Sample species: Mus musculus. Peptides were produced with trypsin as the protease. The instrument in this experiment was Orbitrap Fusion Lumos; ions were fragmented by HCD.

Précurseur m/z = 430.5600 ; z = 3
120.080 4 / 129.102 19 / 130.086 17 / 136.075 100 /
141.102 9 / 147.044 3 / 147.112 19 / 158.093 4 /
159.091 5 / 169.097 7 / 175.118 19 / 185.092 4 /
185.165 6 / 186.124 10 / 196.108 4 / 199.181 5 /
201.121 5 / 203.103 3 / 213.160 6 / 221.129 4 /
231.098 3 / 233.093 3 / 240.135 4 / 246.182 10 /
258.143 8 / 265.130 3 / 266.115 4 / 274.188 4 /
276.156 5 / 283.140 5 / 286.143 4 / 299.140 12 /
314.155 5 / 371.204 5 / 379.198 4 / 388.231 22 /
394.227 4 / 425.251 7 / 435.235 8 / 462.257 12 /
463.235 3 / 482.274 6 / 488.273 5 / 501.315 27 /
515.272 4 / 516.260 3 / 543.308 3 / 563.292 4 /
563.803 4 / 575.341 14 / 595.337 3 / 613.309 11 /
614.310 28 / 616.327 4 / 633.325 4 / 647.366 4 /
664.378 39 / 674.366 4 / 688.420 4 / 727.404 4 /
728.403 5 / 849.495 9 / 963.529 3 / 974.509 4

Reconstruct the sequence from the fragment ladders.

The 3+ precursor ion, m/z 430.5600, has neutral mass 1288.658 Da.

Here is the y series, read from the C-terminus and starting from water plus a proton (19.018):
y1 175.118: +156.100 = R
y2 274.188: +99.070 = V
y3 388.231: +114.043 = N
y4 501.315: +113.084 = L/I
y5 664.378: +163.063 = Y
y6 849.495: +185.117 = K(+57.02)
y7 963.529: +114.034 = N
The last y ion falls 326.14 short of MH+, which corresponds to a gap consistent with Y + Y

So far the sequence reads {326.14}NK[+57.0215]YLNVR, with masses in place of the unread parts. Any L could be I.

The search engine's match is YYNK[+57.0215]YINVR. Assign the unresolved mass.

326.14: YY, 326.127 by calculation
The peptide's calculated mass is 1288.656 Da.

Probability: 0.90
Peak identities:
Y immonium: 136.075
y1-NH3: 158.093
y1: 175.118
y2: 274.188
a2: 299.140
y3-NH3: 371.204
y3: 388.231
y6(2+): 425.251
y7(2+): 482.274
y4: 501.315
y8(2+): 563.803
y5: 664.378
y6: 849.495
y7: 963.529